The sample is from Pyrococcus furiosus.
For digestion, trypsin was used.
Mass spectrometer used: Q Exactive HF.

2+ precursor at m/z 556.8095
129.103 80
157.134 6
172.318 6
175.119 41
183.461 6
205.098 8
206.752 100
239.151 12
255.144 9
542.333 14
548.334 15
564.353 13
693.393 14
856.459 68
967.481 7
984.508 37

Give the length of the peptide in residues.
The peptide has 8 residues.

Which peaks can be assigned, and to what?
  175.119 y1
  564.353 y4
  693.393 y5
  856.459 y6
  984.508 y7
  967.481 y7-NH3
  239.151 b2-H2O

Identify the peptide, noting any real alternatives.
KQYEYIIR (confident, 99%)

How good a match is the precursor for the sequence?
Theory gives m/z 556.8086; the error is then +1.7 ppm.

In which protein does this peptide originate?
Rubrerythrin (PFDSM3638_06005, A0A5C0XQ89), residues 146 to 153.

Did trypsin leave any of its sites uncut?
Number missed: 1, directly after K1.